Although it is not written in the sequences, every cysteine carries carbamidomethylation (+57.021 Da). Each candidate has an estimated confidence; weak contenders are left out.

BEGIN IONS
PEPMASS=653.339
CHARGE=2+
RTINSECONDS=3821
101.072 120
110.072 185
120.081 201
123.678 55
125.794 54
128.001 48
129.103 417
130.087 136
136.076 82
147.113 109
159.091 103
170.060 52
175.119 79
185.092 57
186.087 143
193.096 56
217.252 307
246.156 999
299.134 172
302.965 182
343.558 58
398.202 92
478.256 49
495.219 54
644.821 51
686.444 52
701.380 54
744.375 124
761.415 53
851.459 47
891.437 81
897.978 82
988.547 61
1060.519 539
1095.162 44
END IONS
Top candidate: (ac)-AANVFPFRDAR [very strong]
Mods: acetylation on the N-terminus; Share of listed intensity explained: 51%; From protein: Actin-related protein 5 (ACTR5, Q9H9F9); Position in protein: 2-12; Protein's organism: Homo sapiens; Residues the ladder does not order: A1-A2, F5-D9
Ions assigned:
imm F 120.081
y1+ 175.119
b2+ 185.092
int AN 186.087
y2+ 246.156
b3+ 299.134
b4+ 398.202
precursor-NH3++ 644.821
y6-NH3+ 744.375
y7-NH3+ 891.437
b9+ 1060.519

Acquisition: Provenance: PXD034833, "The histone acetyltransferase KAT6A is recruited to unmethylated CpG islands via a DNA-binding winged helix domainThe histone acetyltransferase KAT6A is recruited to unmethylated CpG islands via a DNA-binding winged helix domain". The sample originates from Homo sapiens. Sample details: strain: HEK293; material: cells; extract: FLAG immunoprecipitation. Proteins were proteolysed with trypsin. Note that the data were acquired on Q Exactive HF with HCD fragmentation.